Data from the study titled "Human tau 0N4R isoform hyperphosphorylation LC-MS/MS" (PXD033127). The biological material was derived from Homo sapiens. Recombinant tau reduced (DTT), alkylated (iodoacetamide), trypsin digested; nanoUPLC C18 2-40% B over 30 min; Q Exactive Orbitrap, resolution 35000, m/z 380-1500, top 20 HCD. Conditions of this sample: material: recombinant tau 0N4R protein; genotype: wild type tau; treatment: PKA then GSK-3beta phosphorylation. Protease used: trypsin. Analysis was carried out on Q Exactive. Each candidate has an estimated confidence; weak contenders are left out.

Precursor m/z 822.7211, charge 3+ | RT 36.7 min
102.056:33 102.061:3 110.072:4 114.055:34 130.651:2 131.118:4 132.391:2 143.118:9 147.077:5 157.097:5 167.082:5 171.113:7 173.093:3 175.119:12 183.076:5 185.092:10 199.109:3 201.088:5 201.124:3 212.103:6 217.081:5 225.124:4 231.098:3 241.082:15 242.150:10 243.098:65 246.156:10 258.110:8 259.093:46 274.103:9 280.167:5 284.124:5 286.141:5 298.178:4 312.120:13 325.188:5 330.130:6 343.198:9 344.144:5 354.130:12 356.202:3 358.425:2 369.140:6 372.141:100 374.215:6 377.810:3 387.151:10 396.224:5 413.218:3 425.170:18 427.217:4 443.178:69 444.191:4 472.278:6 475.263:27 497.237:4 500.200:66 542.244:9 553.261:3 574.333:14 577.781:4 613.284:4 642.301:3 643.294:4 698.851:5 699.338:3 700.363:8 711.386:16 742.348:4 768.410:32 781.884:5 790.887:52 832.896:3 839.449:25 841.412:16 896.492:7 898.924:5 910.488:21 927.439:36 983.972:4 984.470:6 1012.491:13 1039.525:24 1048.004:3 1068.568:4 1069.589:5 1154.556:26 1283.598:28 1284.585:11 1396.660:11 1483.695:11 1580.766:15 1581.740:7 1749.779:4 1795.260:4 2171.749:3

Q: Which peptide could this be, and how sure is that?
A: (ac)-AEEAGIGDTPSLEDEAAGHVTQAR
Est. probability: 90%

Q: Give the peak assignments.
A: 372.141 -> b3, 443.178 -> b4, 500.200 -> b5, 243.098 -> b2, 790.887 -> y15^2, 259.093 -> EE internal, 927.439 -> y18^2, 114.055 -> b1, 102.056 -> imm(E), 768.410 -> y7, 1283.598 -> y12, 475.263 -> y4, 1154.556 -> y11, 839.449 -> y8, 1039.525 -> y10, 910.488 -> y9, 425.170 -> b4-H2O, 841.412 -> y16^2, 711.386 -> y6, 241.082 -> EE-H2O internal, 1580.766 -> y15, 574.333 -> y5, 312.120 -> EEA-H2O internal, 1012.491 -> y20^2, 175.119 -> y1, 354.130 -> b3-H2O, 246.156 -> y2, 387.151 -> EEAG internal, 185.092 -> PS internal, 242.150 -> AGI internal, 542.244 -> PSLED internal, 274.103 -> GDT internal, 143.118 -> GI-CO internal, 258.110 -> EAG internal, 171.113 -> GI internal, 374.215 -> y3, 330.130 -> EEA internal, 984.470 -> y19^2 iso1, 217.081 -> DT internal, 183.076 -> EA-H2O internal, 698.851 -> y13^2, 286.141 -> IGD internal, 201.088 -> EA internal, 167.082 -> PS-H2O internal, 157.097 -> PS-CO internal, 280.167 -> PSL-H2O internal, 898.924 -> y17^2, 344.144 -> a3, 781.884 -> y15-H2O^2, 298.178 -> PSL internal, 983.972 -> y19^2, 427.217 -> PSLE internal, 577.781 -> y11^2, 110.072 -> imm(H), 613.284 -> b6, 231.098 -> EE-CO internal, 1048.004 -> y21^2, 832.896 -> y16-NH3^2, 356.202 -> y6^2, 199.109 -> TP internal, 642.301 -> y12^2, 201.124 -> SL internal, 173.093 -> EA-CO internal

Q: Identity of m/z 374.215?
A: That's y3 at m/z 374.215, in other words the last 3 residues (QAR), charge 1+.

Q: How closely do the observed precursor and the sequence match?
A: The error is +4.4 ppm, given a calculated m/z of 822.7175.